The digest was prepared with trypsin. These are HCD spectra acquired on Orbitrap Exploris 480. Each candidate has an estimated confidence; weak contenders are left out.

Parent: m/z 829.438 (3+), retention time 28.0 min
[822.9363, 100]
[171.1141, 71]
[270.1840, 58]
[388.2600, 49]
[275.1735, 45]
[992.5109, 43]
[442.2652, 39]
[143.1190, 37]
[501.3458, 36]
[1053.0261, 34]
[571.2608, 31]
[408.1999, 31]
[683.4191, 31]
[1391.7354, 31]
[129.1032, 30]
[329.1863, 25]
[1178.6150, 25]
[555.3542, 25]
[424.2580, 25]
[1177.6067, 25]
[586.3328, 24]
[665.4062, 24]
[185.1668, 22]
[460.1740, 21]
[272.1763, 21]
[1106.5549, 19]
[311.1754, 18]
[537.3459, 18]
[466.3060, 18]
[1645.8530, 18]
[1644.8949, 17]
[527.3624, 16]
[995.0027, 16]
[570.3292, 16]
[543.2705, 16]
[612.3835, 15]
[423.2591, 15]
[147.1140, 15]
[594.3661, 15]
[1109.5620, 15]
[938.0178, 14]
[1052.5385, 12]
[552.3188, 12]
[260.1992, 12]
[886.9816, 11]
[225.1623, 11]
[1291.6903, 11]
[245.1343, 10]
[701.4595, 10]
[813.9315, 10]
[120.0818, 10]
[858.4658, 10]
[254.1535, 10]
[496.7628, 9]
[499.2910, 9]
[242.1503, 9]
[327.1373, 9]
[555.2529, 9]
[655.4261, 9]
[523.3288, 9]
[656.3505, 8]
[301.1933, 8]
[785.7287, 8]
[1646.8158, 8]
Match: AVVIDDTGAPGVTIANPEAFKDASK
Conf.: 90%
Competing matches: none
Calculated mass: 2485.2700 Da
Explained intensity: 41%
Bond coverage: 12 of 24
From protein: Aldehyde ferredoxin oxidoreductase (C3Y92_00790, A0A4V0YQC8)
Location: 200-224
Stretches of unproven order: A1-V2, D6-T7, P10-V12, T13-I14, P17-S24
Interpreted peaks:
120.0818 imm. F
129.1032 y1-H2O
143.1190 a2
147.1140 y1
171.1141 b2
254.1535 internal-PGV
270.1840 b3
496.7628 y9 2+
813.9315 y16-H2O 2+
822.9363 y16 2+
858.4658 y17 2+
886.9816 y18 2+
992.5109 y9
995.0027 y20 2+
1052.5385 y21 2+
1106.5549 y10
1177.6067 y11
1178.6150 b13-H2O
1291.6903 b14-H2O
1391.7354 y13
1644.8949 y16